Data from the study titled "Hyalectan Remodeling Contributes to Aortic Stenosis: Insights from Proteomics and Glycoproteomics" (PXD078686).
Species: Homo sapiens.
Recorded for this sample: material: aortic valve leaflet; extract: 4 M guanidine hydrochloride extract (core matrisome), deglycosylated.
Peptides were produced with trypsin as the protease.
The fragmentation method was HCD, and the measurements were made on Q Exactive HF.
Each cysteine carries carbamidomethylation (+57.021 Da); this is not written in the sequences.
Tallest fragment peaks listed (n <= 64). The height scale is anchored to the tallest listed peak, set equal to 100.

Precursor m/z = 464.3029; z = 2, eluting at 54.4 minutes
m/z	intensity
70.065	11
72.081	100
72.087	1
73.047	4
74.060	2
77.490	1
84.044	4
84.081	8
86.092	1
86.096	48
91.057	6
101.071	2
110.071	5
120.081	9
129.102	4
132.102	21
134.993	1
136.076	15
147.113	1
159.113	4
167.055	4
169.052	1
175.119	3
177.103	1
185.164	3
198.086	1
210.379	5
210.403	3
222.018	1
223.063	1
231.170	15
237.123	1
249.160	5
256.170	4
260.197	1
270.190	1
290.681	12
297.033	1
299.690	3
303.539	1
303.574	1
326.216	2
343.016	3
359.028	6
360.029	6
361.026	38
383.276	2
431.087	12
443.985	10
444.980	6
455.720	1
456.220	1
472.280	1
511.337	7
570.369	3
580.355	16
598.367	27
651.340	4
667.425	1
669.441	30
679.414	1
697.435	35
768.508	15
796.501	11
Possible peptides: {"RLLQSVVI": "highly likely"}
Mods: none
Cleavages seen: 6 of 7
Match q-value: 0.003
Taxon: Homo sapiens
Specificity: one end was not made by the enzyme
Peaks accounted for:
70.065	11	?
72.081	100	imm. V
72.087	1	?
73.047	4	?
74.060	2	?
77.490	1	?
84.044	4	imm. Q-NH3
84.081	8	?
86.092	1	?
86.096	48	imm. L/I
91.057	6	?
101.071	2	imm. Q
110.071	5	?
120.081	9	?
129.102	4	?
132.102	21	y1
134.993	1	?
136.076	15	?
147.113	1	?
159.113	4	?
167.055	4	?
169.052	1	?
175.119	3	?
177.103	1	?
185.164	3	?
198.086	1	?
210.379	5	?
210.403	3	?
222.018	1	?
223.063	1	?
231.170	15	y2
237.123	1	?
249.160	5	?
256.170	4	b4^2
260.197	1	?
270.190	1	b2
290.681	12	b5-H2O^2
297.033	1	?
299.690	3	b5^2
303.539	1	?
303.574	1	?
326.216	2	?
343.016	3	?
359.028	6	?
360.029	6	?
361.026	38	?
383.276	2	b3
431.087	12	?
443.985	10	?
444.980	6	?
455.720	1	?
456.220	1	?
472.280	1	?
511.337	7	b4
570.369	3	a5
580.355	16	b5-H2O
598.367	27	b5
651.340	4	?
667.425	1	?
669.441	30	a6
679.414	1	b6-H2O
697.435	35	b6
768.508	15	a7
796.501	11	b7